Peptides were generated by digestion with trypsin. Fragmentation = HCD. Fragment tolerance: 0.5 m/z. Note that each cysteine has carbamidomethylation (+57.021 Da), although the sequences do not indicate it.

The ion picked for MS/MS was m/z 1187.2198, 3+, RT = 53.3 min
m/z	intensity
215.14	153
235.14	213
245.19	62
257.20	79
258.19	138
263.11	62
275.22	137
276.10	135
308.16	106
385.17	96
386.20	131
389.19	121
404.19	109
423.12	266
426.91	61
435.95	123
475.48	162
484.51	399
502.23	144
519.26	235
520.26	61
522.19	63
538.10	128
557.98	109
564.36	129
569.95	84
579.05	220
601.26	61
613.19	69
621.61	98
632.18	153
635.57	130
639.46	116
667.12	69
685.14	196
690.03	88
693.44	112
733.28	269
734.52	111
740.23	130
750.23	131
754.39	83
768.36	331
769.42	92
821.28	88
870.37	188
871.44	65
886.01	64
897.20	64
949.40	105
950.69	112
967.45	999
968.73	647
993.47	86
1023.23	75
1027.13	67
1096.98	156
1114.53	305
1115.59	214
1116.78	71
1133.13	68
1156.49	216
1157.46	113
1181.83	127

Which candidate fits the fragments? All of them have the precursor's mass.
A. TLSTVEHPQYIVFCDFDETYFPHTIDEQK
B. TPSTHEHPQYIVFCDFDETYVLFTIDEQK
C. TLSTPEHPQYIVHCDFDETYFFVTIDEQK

Candidate A: TLSTVEHPQYIVFCDFDETYFPHTIDEQK. Matched b and y ions per candidate: 25 for A, 8 for B and 8 for C.

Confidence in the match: very high, 99%
Ions assigned: b2 (215.14), y2-H2O (257.20), y2 (275.22), b4-H2O or b7++ (385.17), y3 (404.19), y8++ (484.51), b5 (502.23), y4 (519.26), y4 isotope (520.26), y9++ (557.98), b10++ (579.05), b6-H2O (613.19), y5 (632.18), b11++ (635.57), y10++ (639.46), y11++ (690.03), y6 (733.28), y12++ (754.39), b7 (768.36), b7 isotope (769.42), y7 (870.37), y7 isotope (871.44), y8-H2O (949.40), y8 (967.45), b9 (993.47), y16++ (1023.23), b17++ (1027.13), y9 (1114.53), y9 isotope (1115.59), b10 (1156.49), b10 isotope (1157.46)